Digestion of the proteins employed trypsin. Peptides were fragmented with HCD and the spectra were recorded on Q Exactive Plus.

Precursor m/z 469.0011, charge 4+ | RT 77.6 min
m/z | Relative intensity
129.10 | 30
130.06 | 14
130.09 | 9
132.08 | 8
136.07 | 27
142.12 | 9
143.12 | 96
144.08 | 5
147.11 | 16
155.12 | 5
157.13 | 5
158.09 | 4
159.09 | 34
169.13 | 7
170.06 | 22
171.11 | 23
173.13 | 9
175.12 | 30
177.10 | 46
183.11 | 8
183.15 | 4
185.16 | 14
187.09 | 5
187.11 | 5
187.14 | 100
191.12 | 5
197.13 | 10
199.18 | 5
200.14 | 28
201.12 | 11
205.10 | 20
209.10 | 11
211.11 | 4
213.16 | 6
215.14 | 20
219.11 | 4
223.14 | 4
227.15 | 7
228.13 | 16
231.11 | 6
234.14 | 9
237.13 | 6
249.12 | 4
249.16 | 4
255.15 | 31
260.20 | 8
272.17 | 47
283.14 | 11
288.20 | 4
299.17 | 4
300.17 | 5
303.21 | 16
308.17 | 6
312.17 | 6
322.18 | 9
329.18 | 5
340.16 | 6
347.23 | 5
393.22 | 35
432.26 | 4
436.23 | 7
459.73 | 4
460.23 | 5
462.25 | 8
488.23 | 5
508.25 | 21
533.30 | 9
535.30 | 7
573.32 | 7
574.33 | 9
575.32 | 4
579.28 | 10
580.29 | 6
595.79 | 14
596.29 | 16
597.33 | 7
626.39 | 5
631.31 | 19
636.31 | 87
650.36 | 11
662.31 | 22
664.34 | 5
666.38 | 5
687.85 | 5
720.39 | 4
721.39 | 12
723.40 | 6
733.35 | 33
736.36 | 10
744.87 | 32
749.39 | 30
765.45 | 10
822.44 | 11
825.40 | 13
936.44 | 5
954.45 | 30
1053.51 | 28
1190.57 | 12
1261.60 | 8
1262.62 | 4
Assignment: unassigned
Neutral mass: 1871.975 Da